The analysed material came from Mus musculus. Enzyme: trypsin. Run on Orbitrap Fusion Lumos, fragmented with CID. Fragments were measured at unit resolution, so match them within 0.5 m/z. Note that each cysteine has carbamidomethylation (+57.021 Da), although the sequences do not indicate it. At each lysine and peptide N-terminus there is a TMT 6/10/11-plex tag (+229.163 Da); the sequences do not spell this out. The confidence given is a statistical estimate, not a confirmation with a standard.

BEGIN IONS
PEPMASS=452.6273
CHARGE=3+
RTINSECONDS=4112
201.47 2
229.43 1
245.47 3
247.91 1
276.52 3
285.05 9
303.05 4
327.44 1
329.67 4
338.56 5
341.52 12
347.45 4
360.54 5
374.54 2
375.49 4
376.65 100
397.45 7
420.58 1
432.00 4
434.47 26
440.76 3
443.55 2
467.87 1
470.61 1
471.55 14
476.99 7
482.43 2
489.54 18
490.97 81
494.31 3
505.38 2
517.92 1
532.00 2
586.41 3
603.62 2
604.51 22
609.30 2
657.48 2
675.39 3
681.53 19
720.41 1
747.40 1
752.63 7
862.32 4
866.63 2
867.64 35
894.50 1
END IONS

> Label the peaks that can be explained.
  245.47 y2 2+
  285.05 b4 2+
  303.05 y3 2+
  338.56 y4 2+
  341.52 b5 2+
  376.65 y1 or b6 2+
  434.47 b7 2+ or y6-H2O 2+
  471.55 b3 or y2-H2O
  489.54 y2
  490.97 b8 2+
  586.41 y3-H2O
  604.51 y3
  675.39 y4
  681.53 b5
  752.63 b6
  867.64 b7

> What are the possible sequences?
LGAPLADIK
Certainty: high

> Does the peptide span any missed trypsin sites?
The peptide contains none.